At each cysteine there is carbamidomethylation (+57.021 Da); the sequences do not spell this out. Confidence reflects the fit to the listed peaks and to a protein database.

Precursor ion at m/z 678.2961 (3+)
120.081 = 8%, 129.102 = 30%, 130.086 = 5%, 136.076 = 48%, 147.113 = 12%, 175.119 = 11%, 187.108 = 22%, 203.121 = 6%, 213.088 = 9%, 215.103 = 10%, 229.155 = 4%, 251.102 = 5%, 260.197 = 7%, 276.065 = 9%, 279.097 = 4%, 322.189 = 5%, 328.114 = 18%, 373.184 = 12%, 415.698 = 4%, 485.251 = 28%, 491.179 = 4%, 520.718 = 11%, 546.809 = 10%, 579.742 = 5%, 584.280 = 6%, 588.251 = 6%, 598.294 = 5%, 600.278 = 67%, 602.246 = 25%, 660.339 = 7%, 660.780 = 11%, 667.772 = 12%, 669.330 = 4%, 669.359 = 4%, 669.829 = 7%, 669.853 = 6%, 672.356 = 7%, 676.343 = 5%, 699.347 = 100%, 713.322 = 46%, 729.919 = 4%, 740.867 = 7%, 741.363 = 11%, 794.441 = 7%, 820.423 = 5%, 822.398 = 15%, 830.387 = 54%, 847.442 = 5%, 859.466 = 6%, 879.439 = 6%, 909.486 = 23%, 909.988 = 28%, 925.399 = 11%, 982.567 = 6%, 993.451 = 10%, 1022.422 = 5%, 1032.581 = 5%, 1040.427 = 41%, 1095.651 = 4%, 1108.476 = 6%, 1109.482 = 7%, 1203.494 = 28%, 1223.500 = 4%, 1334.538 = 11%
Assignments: 175.119 [y1 +R] | 322.189 [y2 +F] | 485.251 [y3 +Y] | 600.278 [y4 +D] | 699.347 [y5 +V] | 830.387 [y6 +M] | 415.698 [y6^2+] | 993.451 [y7 +Y] | 1108.476 [y8 +D] | 1223.500 [y9 +D] | 660.780 [y10^2+ +P] | 373.184 [b3 +DTR] | 584.280 [b5 +PN] | 713.322 [b6 +E] | 925.399 [b8 +PD] | 1040.427 [b9 +D] | 520.718 [b9^2+] | 1203.494 [b10 +Y] | 602.246 [b10^2+] | 1334.538 [b11 +M] | 667.772 [b11^2+] | 1022.422 [b9-18] | 187.108 [internal VD-28] | 213.088 [internal PD] | 215.103 [internal VD] | 251.102 [internal DY-28] | 279.097 [internal DY] | 328.114 [internal PDD] | 491.179 [internal PDDY] | 120.081 [imm(F)] | 136.076 [imm(Y)] | 1109.482 [y8 M+1]
Best match: DTRPNEPDDYMVDYFR
Conf.: 99%
Modifications: none
Chemical formula: C88H125N23O31S
Calculated mass: 2031.8633 Da
Mass error: +1.6 ppm
Matched intensity: 70%
Backbone bonds with an ion: 12 of 15
Residues whose order the peaks leave open: D1-R3, P4-N5

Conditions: Conditions of this sample: run type: standard. Fragmentation technique: HCD. Source: synthetic peptides.